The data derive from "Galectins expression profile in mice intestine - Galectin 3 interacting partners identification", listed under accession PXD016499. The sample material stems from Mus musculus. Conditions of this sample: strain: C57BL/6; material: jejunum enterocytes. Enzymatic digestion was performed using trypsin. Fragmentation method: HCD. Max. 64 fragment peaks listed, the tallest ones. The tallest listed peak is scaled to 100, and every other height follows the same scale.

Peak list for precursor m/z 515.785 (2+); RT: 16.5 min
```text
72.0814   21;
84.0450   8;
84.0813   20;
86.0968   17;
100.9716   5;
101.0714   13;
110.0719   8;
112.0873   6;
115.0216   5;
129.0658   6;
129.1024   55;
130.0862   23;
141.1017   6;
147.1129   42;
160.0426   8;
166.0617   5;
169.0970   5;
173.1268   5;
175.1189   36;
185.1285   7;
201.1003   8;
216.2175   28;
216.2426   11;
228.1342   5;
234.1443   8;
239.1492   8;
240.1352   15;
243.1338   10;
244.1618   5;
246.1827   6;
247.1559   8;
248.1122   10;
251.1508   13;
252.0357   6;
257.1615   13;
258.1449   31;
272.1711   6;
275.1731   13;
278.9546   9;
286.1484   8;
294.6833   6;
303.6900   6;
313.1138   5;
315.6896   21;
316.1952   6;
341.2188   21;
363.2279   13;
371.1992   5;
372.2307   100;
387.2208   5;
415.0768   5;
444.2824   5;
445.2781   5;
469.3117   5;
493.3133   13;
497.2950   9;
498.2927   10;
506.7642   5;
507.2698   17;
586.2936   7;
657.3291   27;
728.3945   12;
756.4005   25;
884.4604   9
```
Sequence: RENSVAVQK
Conf.: 99%
Next best: none
PTMs: none
Share of listed intensity explained: 42%
Bonds covered: 6 of 8
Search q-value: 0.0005
Neutral mass: 1029.555 Da
Order not shown by the fragments: R1-E2, S4-V5
What each peak is: V immonium at 72.08, E-H2O immonium at 84.05, K-NH3 immonium at 84.08, Q immonium at 101.07, R-NH3 immonium at 112.09, y1-H2O at 129.10, y1-NH3 at 130.09, y1 at 147.11, y2-H2O at 257.16, y2-NH3 at 258.14, y2 at 275.17, b2 at 286.15, y6++ at 316.20, y4 at 445.28, parent-NH3++ at 507.27, b5 at 586.29, b6 at 657.33, y7-NH3 at 728.39, b7 at 756.40, b8 at 884.46